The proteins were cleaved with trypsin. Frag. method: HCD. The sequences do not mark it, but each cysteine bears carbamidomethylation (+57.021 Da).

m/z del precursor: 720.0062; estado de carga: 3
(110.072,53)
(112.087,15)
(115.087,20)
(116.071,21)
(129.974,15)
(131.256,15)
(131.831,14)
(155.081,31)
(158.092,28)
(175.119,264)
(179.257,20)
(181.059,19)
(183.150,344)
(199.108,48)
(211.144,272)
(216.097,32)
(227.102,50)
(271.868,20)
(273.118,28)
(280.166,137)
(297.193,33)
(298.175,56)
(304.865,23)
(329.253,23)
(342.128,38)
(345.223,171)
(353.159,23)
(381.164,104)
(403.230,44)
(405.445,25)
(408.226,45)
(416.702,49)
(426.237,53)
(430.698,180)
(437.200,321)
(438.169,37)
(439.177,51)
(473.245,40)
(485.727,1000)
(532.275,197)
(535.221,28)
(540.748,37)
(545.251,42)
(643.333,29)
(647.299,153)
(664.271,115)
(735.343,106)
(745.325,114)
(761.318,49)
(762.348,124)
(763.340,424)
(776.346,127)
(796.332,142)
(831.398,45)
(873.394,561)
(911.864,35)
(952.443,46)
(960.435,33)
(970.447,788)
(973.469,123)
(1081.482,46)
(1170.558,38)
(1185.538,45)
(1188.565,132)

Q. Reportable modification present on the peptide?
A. Yes - deamidation on Q7.

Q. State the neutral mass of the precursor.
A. That works out to 2156.997 Da: (m/z − 1.00728) × 3.

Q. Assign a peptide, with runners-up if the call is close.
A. GGEHGPQ[Deamidated]VPLSQPPEDELDR
ID confidence: almost certain

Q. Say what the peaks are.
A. 110.072 [imm(H)], 112.087 [imm(R-NH3)], 155.081 [internal GP], 158.092 [y1-NH3], 175.119 [y1], 183.150 [internal PL-CO], 199.108 [internal PQ[Deamidated]-CO], 211.144 [internal PL], 216.097 [a3], 227.102 [internal PQ[Deamidated]], 273.118 [y2-NH3], 280.166 [internal PLS-H2O], 298.175 [internal PLS], 342.128 [internal PED], 403.230 [y3], 426.237 [internal PLSQ], 430.698 [b9^2+], 437.200 [y7^2+], 438.169 [b5], 485.727 [y8^2+], 532.275 [y4], 535.221 [b6], 540.748 [y9-H2O^2+], 647.299 [y5], 664.271 [b7], 735.343 [a8], 745.325 [b8-H2O], 763.340 [b8], 776.346 [y6], 873.394 [y7], 952.443 [y8-H2O], 970.447 [y8], 973.469 [b10], 1081.482 [y9-NH3], 1170.558 [b12-H2O], 1185.538 [y10], 1188.565 [b12]

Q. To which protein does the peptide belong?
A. Thyroid receptor-interacting protein 6 (TRIP6, Q15654), residues 239 to 258.

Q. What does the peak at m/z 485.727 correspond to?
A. The annotation at m/z 485.727 is y8^2+, which stands for the last 8 residues (PPEDELDR), charge 2+.